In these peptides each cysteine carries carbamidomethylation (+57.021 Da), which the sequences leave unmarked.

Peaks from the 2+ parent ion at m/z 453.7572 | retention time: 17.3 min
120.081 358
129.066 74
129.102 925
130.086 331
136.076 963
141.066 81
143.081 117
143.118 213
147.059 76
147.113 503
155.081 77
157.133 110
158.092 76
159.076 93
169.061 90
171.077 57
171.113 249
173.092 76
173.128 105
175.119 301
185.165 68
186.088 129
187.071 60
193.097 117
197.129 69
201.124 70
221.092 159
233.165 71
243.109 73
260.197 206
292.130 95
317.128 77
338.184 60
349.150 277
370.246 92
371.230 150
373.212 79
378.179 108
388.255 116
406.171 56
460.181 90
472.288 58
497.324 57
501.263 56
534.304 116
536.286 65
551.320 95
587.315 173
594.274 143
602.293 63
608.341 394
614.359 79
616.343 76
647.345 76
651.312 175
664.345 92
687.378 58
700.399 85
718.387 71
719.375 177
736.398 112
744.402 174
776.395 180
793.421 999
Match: IGQGYQIK
How sure: high
Runners-up: -
Formula: C41H67N11O12
Monoisotopic mass: 905.4971 Da
Backbone bonds with an ion: 7 of 7
Precursor neutral mass: 905.500 Da
Ions assigned:
120.081 358 unassigned
129.066 74 unassigned
129.102 925 y1-H2O
130.086 331 y1-NH3
136.076 963 imm(Y)
141.066 81 unassigned
143.081 117 unassigned
143.118 213 a2
147.059 76 unassigned
147.113 503 y1
155.081 77 unassigned
157.133 110 unassigned
158.092 76 GQ-CO internal
159.076 93 unassigned
169.061 90 unassigned
171.077 57 unassigned
171.113 249 b2
173.092 76 unassigned
173.128 105 unassigned
175.119 301 unassigned
185.165 68 unassigned
186.088 129 GQ internal
187.071 60 unassigned
193.097 117 GY-CO internal
197.129 69 unassigned
201.124 70 unassigned
221.092 159 GY internal
233.165 71 unassigned
243.109 73 GQG internal
260.197 206 y2
292.130 95 YQ internal
317.128 77 unassigned
338.184 60 b4-H2O
349.150 277 QGY internal
370.246 92 y3-H2O
371.230 150 y3-NH3
373.212 79 unassigned
378.179 108 unassigned
388.255 116 y3
406.171 56 GQGY internal
460.181 90 unassigned
472.288 58 unassigned
497.324 57 unassigned
501.263 56 unassigned
534.304 116 unassigned
536.286 65 unassigned
551.320 95 y4
587.315 173 unassigned
594.274 143 unassigned
602.293 63 unassigned
608.341 394 y5
614.359 79 unassigned
616.343 76 unassigned
647.345 76 unassigned
651.312 175 unassigned
664.345 92 unassigned
687.378 58 unassigned
700.399 85 unassigned
718.387 71 unassigned
719.375 177 y6-NH3
736.398 112 y6
744.402 174 unassigned
776.395 180 y7-NH3
793.421 999 y7

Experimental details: Sampled organism(s): Gallus gallus. The sample: material: enrichment culture cell pellet from caecal digesta; treatment: 13C-labelled myo-inositol, 1 mM; dose: 1 mM; time: 8 hour incubation; medium: anaerobic minimal medium, 39 °C. Proteolysis was carried out with trypsin. Fragment spectra were generated by HCD and measured on Q Exactive HF.